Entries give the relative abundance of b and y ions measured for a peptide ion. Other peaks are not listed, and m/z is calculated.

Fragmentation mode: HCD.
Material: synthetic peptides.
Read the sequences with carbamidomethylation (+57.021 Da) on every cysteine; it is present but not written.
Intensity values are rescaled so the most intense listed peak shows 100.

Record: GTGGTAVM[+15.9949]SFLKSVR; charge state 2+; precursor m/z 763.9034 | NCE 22
175.119 ... 47 (y_1)
361.219 ... 56 (y_3)
489.314 ... 17 (y_4)
541.805 ... 18 (y_9++)
544.273 ... 24 (b_7)
602.398 ... 24 (y_5)
627.847 ... 34 (y_11++)
656.358 ... 27 (y_12++)
684.869 ... 100 (y_13++)
691.308 ... 16 (b_8)
735.393 ... 55 (y_14++)
836.499 ... 53 (y_7)
983.534 ... 79 (y_8)
1082.603 ... 53 (y_9)
1153.640 ... 34 (y_10)
1166.587 ... 24 (b_12)
1254.688 ... 30 (y_11)

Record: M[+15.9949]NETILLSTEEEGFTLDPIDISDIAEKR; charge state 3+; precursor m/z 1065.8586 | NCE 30
175.119 ... 25 (y_1)
262.086 ... 37 (b_2)
303.214 ... 22 (y_2)
391.128 ... 35 (b_3)
492.176 ... 23 (b_4)
503.294 ... 17 (y_4)
605.260 ... 14 (b_5)
616.378 ... 25 (y_5)
628.846 ... 21 (y_11++)
686.359 ... 11 (y_12++)
718.344 ... 15 (b_6)
731.405 ... 15 (y_6)
818.437 ... 31 (y_7)
931.521 ... 36 (y_8)
1046.548 ... 27 (y_9)
1139.558 ... 7 (y_20++)
1159.632 ... 9 (y_10)
1239.616 ... 14 (y_22++)
1256.684 ... 100 (y_11)
1371.711 ... 23 (y_12)
1484.796 ... 12 (y_13)

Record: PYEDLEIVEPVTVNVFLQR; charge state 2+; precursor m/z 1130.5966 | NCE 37
175.119 ... 20 (y_1)
261.123 ... 49 (b_2)
303.178 ... 6 (y_2)
390.166 ... 47 (b_3)
416.262 ... 5 (y_3)
505.193 ... 100 (b_4)
563.330 ... 11 (y_4)
618.277 ... 25 (b_5)
662.398 ... 4 (y_5)
747.320 ... 38 (b_6)
776.441 ... 6 (y_6)
860.404 ... 8 (b_7)
875.510 ... 5 (y_7)
976.557 ... 8 (y_8)
1172.679 ... 89 (y_10)
1301.721 ... 44 (y_11)
1400.790 ... 48 (y_12)
1513.874 ... 20 (y_13)
1642.916 ... 10 (y_14)
1756.000 ... 3 (y_15)
1871.027 ... 2 (y_16)

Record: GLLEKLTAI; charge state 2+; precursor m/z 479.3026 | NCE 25
132.102 ... 50 (y_1)
171.113 ... 48 (b_2)
203.139 ... 27 (y_2)
284.197 ... 16 (b_3)
304.187 ... 3 (y_3)
378.237 ... 2 (b_7++)
394.250 ... 56 (y_7++)
413.239 ... 5 (b_4)
413.755 ... 2 (b_8++)
417.271 ... 3 (y_4)
450.792 ... 2 (y_8++)
541.334 ... 3 (b_5)
545.366 ... 28 (y_5)
654.419 ... 11 (b_6)
674.408 ... 72 (y_6)
755.466 ... 24 (b_7)
787.492 ... 100 (y_7)
826.503 ... 43 (b_8)

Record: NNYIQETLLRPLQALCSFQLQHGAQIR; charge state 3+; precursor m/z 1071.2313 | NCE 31
175.119 ... 11 (y_1)
229.093 ... 69 (b_2)
288.203 ... 5 (y_2)
341.193 ... 8 (y_6++)
392.156 ... 100 (b_3)
405.222 ... 3 (y_7++)
416.262 ... 5 (y_3)
461.764 ... 5 (y_8++)
487.299 ... 4 (y_4)
505.241 ... 18 (b_4)
525.794 ... 3 (y_9++)
544.320 ... 32 (y_5)
599.328 ... 6 (y_10++)
633.299 ... 5 (b_5)
642.844 ... 8 (y_11++)
681.379 ... 30 (y_6)
722.859 ... 9 (y_12++)
762.342 ... 4 (b_6)
779.401 ... 6 (y_13++)
792.431 ... 4 (b_13++)
809.438 ... 26 (y_7)
814.920 ... 2 (y_14++)
827.949 ... 6 (b_14++)
863.389 ... 2 (b_7)
878.949 ... 3 (y_15++)
884.491 ... 1 (b_15++)
922.522 ... 19 (y_8)
935.491 ... 2 (y_16++)
976.473 ... 2 (b_8)
984.018 ... 13 (y_17++)
1050.580 ... 14 (y_9)
1062.068 ... 13 (y_18++)
1089.557 ... 2 (b_9)
1118.610 ... 14 (y_19++)
1145.586 ... 2 (b_19++)
1175.152 ... 11 (y_20++)
1197.649 ... 7 (y_10)
1225.676 ... 20 (y_21++)
1245.659 ... 19 (b_10)
1284.681 ... 13 (y_11)
1290.197 ... 26 (y_22++)
1334.687 ... 3 (b_22++)
1354.227 ... 55 (y_23++)
1410.769 ... 36 (y_24++)
1444.711 ... 12 (y_12)
1492.300 ... 12 (y_25++)
1519.287 ... 2 (b_26++)
1557.795 ... 4 (y_13)
1583.854 ... 2 (b_13)
1628.833 ... 3 (y_14)
1654.891 ... 2 (b_14)
1767.975 ... 3 (b_15)

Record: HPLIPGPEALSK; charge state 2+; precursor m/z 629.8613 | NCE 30
147.113 ... 15 (y_1)
234.145 ... 20 (y_2)
235.119 ... 47 (b_2)
347.229 ... 5 (y_3)
348.203 ... 8 (b_3)
399.721 ... 4 (y_8++)
418.266 ... 7 (y_4)
421.232 ... 4 (b_8++)
456.263 ... 2 (y_9++)
456.751 ... 4 (b_9++)
461.287 ... 22 (b_4)
561.332 ... 12 (y_11++)
615.361 ... 1 (b_6)
644.361 ... 4 (y_6)
701.383 ... 5 (y_7)
798.436 ... 100 (y_8)
841.457 ... 4 (b_8)
911.520 ... 18 (y_9)
912.494 ... 10 (b_9)
1024.604 ... 17 (y_10)
1112.610 ... 4 (b_11)
1121.656 ... 21 (y_11)

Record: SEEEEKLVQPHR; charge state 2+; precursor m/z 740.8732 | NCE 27
175.119 ... 33 (y_1)
217.082 ... 16 (b_2)
346.124 ... 19 (b_3)
409.231 ... 100 (y_3)
475.167 ... 19 (b_4)
537.289 ... 84 (y_4)
568.315 ... 28 (y_9++)
604.210 ... 30 (b_5)
632.836 ... 72 (y_10++)
636.358 ... 58 (y_5)
697.357 ... 8 (y_11++)
749.442 ... 82 (y_6)
845.389 ... 50 (b_7)
877.537 ... 46 (y_7)
944.457 ... 47 (b_8)
1006.579 ... 27 (y_8)
1072.516 ... 54 (b_9)
1306.627 ... 27 (b_11)

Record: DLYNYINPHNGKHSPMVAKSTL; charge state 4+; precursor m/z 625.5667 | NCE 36
132.102 ... 40 (y_1)
229.118 ... 100 (b_2)
233.150 ... 97 (y_2)
320.182 ... 5 (y_3)
392.182 ... 15 (b_3)
423.741 ... 37 (y_8++)
448.277 ... 35 (y_4)
467.257 ... 9 (y_9++)
502.933 ... 15 (y_14+++)
519.314 ... 38 (y_5)
535.284 ... 28 (y_15+++)
535.787 ... 9 (y_10++)
573.298 ... 12 (y_16+++)
610.993 ... 10 (y_17+++)
618.382 ... 16 (y_6)
628.345 ... 4 (y_12++)
665.347 ... 13 (y_18+++)
685.366 ... 12 (y_13++)
703.362 ... 12 (y_19+++)
727.362 ... 4 (b_19+++)
749.423 ... 11 (y_7)
753.896 ... 27 (y_14++)
757.716 ... 6 (y_20+++)
802.422 ... 62 (y_15++)
846.475 ... 33 (y_8)
859.444 ... 22 (y_16++)
915.986 ... 21 (y_17++)
933.507 ... 9 (y_9)
941.439 ... 9 (b_16++)
997.517 ... 8 (y_18++)
1070.566 ... 6 (y_10)

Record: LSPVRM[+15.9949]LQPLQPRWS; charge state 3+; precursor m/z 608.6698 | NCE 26
106.050 ... 4 (y_1)
201.123 ... 46 (b_2)
273.145 ... 5 (y_4++)
292.129 ... 2 (y_2)
407.236 ... 3 (b_7++)
442.243 ... 45 (y_7++)
471.266 ... 34 (b_8++)
519.792 ... 8 (b_9++)
545.283 ... 50 (y_4)
576.334 ... 7 (b_10++)
640.363 ... 2 (b_11++)
673.342 ... 37 (y_5)
700.381 ... 3 (b_6)
714.382 ... 8 (y_11++)
763.917 ... 6 (y_12++)
786.426 ... 7 (y_6)
812.443 ... 100 (y_13++)
813.465 ... 31 (b_7)
855.959 ... 19 (y_14++)
883.478 ... 93 (y_7)
941.524 ... 21 (b_8)
1011.537 ... 3 (y_8)

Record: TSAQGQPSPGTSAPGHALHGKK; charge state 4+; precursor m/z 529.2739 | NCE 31
147.113 ... 3 (y_1)
189.087 ... 12 (b_2)
260.124 ... 2 (b_3)
275.208 ... 2 (y_2)
332.229 ... 5 (y_3)
388.183 ... 9 (b_4)
395.738 ... 2 (y_7++)
445.204 ... 5 (b_5)
453.249 ... 29 (y_14+++)
469.288 ... 5 (y_4)
472.775 ... 12 (y_9++)
482.260 ... 1 (y_15+++)
508.293 ... 3 (y_10++)
514.611 ... 4 (y_16+++)
551.809 ... 6 (y_11++)
573.263 ... 24 (b_6)
582.372 ... 2 (y_5)
602.333 ... 9 (y_12++)
630.844 ... 18 (y_13++)
653.409 ... 4 (y_6)
679.370 ... 100 (y_14++)
722.886 ... 6 (y_15++)
757.348 ... 3 (b_8)
771.413 ... 12 (y_16++)
790.468 ... 1 (y_7)
847.490 ... 2 (y_8)
863.953 ... 1 (y_18++)
944.542 ... 24 (y_9)
1015.580 ... 2 (y_10)
1102.612 ... 3 (y_11)
1203.659 ... 1 (y_12)
1260.681 ... 1 (y_13)

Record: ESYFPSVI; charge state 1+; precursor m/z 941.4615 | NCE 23
380.145 ... 5 (b_3)
415.255 ... 100 (y_4)
527.214 ... 6 (b_4)
562.324 ... 11 (y_5)
711.298 ... 4 (b_6)
810.367 ... 10 (b_7)

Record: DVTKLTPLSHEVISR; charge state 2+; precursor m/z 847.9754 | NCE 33
175.119 ... 9 (y_1)
215.103 ... 17 (b_2)
262.151 ... 3 (y_2)
316.150 ... 10 (b_3)
375.235 ... 3 (y_3)
444.245 ... 2 (b_4)
474.303 ... 7 (y_4)
519.291 ... 3 (y_9++)
557.329 ... 21 (b_5)
569.814 ... 3 (y_10++)
603.346 ... 4 (y_5)
658.377 ... 14 (b_6)
690.404 ... 7 (y_12++)
740.405 ... 8 (y_6)
740.928 ... 7 (y_13++)
755.430 ... 2 (b_7)
790.462 ... 2 (y_14++)
827.437 ... 9 (y_7)
940.521 ... 5 (y_8)
1037.574 ... 100 (y_9)
1138.621 ... 57 (y_10)
1251.706 ... 34 (y_11)
1320.716 ... 2 (b_12)
1379.801 ... 5 (y_12)